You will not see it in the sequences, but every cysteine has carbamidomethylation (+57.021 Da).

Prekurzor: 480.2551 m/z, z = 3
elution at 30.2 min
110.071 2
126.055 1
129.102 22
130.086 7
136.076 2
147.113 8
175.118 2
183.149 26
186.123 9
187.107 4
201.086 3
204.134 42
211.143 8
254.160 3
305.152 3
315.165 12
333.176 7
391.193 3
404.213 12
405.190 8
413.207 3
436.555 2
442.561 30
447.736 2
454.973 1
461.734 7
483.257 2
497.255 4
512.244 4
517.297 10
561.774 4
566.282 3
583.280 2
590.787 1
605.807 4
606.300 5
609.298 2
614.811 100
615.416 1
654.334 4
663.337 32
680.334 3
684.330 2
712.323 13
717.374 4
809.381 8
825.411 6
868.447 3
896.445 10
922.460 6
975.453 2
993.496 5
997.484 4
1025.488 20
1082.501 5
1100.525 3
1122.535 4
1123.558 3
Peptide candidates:
#1 LPPREEAELAEGK (0.99)
Modifications: none
Elemental formula: C62H103N17O22
Calculated monoisotopic mass: 1437.7464 Da
Bond coverage: 10 of 12
From protein: Histone-lysine N-methyltransferase SETD1A (SETD1A, O15047)
Organism: Homo sapiens
Precursor neutral mass: 1437.743 Da
Peak labels:
129.10 → y1-18
130.09 → y1-17
147.11 → y1
183.15 → a2
186.12 → y2-18
187.11 → y2-17
201.09 → internal EA
204.13 → y2
211.14 → b2
254.16 → internal PR
315.17 → y3-18
333.18 → y3
404.21 → y4
442.56 → y12(3+)
461.73 → b8(2+)
512.24 → internal PREE
517.30 → y5
566.28 → y10(2+)
583.28 → internal PREEA
605.81 → y11-18(2+)
606.30 → y11-17(2+)
609.30 → internal PPREE
614.81 → y11(2+)
654.33 → y12-18(2+)
663.34 → y12(2+)
680.33 → internal PPREEA
712.32 → internal PREEAE
717.37 → y7
922.46 → b8
975.45 → y9

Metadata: Sampled organism(s): Homo sapiens. The enzyme used for digestion was trypsin. Fragmentation | HCD.